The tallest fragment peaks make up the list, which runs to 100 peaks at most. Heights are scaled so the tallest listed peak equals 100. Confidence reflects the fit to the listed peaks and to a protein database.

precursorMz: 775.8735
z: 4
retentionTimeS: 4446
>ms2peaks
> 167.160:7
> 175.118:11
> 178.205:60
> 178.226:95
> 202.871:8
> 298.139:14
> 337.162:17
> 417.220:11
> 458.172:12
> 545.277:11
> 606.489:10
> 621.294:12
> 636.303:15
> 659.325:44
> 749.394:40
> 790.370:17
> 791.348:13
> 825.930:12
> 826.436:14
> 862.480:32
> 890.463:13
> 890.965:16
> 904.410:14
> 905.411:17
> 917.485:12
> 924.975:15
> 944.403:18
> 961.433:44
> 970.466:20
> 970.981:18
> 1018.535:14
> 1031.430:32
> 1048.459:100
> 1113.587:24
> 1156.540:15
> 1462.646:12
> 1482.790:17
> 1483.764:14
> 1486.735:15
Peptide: AQHLADILSSK[GG]GFPAEC[Carbamidomethyl]ISGNMNQNQR (confident)
PTMs: a diglycine remnant of ubiquitin on K11 and carbamidomethylation on C17
Theoretical neutral mass: 3099.4614 Da
Error: +1.1 ppm
Intensity explained: 61%
Cleavages seen: 16 of 26
Observed mass: 3099.465 Da
Residues the ladder does not order: A1-H3, L4-D6, S9-F13, P14-A15, N25-Q26
Identified fragments:
m/z 175.118: y(1)
m/z 298.139: internal PAE
m/z 337.162: b(3)
m/z 417.220: y(3)
m/z 458.172: internal PAEC[Carbamidomethyl]
m/z 545.277: y(4)
m/z 636.303: b(6)
m/z 659.325: y(5)
m/z 749.394: b(7)
m/z 790.370: y(6)
m/z 825.930: b(15)^2
m/z 826.436: b(15)^2 13C
m/z 862.480: b(8)
m/z 890.463: b(16)^2
m/z 890.965: b(16)^2 13C
m/z 904.410: y(7)
m/z 944.403: y(8)-NH3
m/z 961.433: y(8)
m/z 970.466: b(17)^2
m/z 1018.535: b(10)-H2O
m/z 1031.430: y(9)-NH3
m/z 1048.459: y(9)
m/z 1482.790: b(13)

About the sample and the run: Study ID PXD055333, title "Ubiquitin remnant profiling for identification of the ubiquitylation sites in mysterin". Derived from Homo sapiens. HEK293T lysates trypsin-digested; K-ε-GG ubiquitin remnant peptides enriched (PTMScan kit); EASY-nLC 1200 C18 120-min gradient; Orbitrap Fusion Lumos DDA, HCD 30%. The sample: strain: HEK293T; material: cells; genotype: mysterin wild type overexpression; extract: K-ε-GG ubiquitin remnant peptide enrichment. Peptides were produced with trypsin as the protease. The fragmentation method was HCD, and the measurements were made on Orbitrap Fusion Lumos.